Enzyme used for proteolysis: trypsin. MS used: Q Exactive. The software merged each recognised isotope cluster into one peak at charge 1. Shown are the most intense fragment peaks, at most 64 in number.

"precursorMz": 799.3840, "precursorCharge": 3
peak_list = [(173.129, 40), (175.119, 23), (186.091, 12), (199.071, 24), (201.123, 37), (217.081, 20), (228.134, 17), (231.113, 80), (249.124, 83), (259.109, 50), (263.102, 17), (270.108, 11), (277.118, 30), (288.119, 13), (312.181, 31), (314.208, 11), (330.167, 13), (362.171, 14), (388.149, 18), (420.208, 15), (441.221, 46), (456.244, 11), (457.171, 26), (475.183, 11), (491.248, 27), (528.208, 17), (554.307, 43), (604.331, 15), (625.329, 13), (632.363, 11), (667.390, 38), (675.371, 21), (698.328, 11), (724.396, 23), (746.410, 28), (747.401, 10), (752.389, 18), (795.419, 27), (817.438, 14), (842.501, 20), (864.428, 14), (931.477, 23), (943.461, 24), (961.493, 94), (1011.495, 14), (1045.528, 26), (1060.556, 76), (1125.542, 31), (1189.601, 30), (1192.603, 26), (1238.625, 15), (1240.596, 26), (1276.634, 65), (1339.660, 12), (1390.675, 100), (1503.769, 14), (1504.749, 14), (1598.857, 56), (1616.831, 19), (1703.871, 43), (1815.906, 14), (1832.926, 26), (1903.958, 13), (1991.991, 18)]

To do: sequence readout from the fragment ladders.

Charge 3+ and m/z 799.3840 put the neutral mass of the precursor at 2395.130 Da.

For the y series, read from the C-terminus and start from water plus a proton (19.018):
y1 175.119: +156.101 = R
y2 312.181: +137.062 = H
y3 441.221: +129.040 = E
y4 554.307: +113.086 = L/I
y5 667.390: +113.083 = L/I
y7 961.493: +294.103 = a gap consistent with F + M(+15.99), or M + Y
y8 1060.556: +99.063 = V
y9 1189.601: +129.045 = E
y10 1276.634: +87.033 = S
y11 1390.675: +114.041 = N
y12 1503.769: +113.094 = L/I
y14 1703.871: +200.102 = a gap consistent with L/I + S, or T + V
y15 1832.926: +129.055 = E
y16 1903.958: +71.032 = A
Final y -> MH+: 492.18 = an open gap

Reading, N- to C-terminus: <gap 492.18>AE<gap 200.102>LNSEV<gap 294.103>LLEHR (unresolved stretches are given as masses). L = Leu or Ile.

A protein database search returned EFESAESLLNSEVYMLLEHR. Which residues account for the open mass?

492.18 = EFES (calculated 492.186)
200.102 = SL (calculated 200.116)
294.103 = YM (calculated 294.104)
Peptide mass: 2395.137 Da (calculated).

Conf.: 0.99
Fragment assignments: 1390.675 -> y11, 961.493 -> y7, 249.124 -> a2, 1060.556 -> y8, 1276.634 -> y10, 1598.857 -> y13-18, 259.109 -> b2-18, 441.221 -> y3, 1703.871 -> y14, 554.307 -> y4, 173.129 -> SL-28 internal, 667.390 -> y5, 201.123 -> SL internal, 1125.542 -> y19-17^2, 312.181 -> y2, 1189.601 -> y9, 277.118 -> b2, 1832.926 -> y15, 943.461 -> y16-18^2, 199.071 -> ES-18 internal, 175.119 -> y1, 217.081 -> ES internal, 1616.831 -> y13, 388.149 -> b3-18, 752.389 -> y12^2, 228.134 -> LN internal, 1815.906 -> y15-17, 1503.769 -> y12, 288.119 -> ESA internal, 330.167 -> ESL internal, 1903.958 -> y16, 314.208 -> SLL internal, 475.183 -> b4-18, 270.108 -> ESA-18 internal